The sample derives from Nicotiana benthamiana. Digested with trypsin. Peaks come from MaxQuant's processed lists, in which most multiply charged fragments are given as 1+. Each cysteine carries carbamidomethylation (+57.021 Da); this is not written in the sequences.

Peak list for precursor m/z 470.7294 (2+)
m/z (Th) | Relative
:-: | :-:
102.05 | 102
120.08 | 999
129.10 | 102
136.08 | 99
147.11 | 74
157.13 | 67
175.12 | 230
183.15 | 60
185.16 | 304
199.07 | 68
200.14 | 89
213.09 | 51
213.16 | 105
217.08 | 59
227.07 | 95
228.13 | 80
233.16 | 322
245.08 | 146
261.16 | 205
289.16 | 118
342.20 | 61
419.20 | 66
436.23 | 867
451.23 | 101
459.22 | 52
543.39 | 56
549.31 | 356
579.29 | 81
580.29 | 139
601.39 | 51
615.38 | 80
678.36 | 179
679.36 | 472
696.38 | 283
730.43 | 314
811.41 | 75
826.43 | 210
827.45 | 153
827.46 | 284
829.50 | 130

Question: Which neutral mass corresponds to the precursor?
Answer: 939.444 Da. Working: subtract the proton mass 1.00728 from the m/z, then multiply by 2.

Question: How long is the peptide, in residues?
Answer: Length: 7 residues.

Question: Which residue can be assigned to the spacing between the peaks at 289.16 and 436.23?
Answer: The peaks are 147.07 apart, matching phenylalanine (F) with residue mass 147.07.

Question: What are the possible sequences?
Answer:
- EDFIFNR	99%

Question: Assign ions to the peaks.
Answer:
- a1+, 102.05
- imm F, 120.08
- y1+, 175.12
- a2+, 217.08
- b2-H2O+, 227.07
- FI-CO internal, 233.16
- b2+, 245.08
- FI internal, 261.16
- y2+, 289.16
- y3-NH3+, 419.20
- y3+, 436.23
- y4+, 549.31
- y5-NH3+, 679.36
- y5+, 696.38
- y6+, 811.41

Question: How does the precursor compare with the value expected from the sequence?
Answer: Compared with the calculated m/z (470.7298), the error amounts to -0.8 ppm.

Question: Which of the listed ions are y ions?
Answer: y1, y2, y3, y4, y5 and y6.

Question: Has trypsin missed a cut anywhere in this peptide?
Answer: The peptide contains none.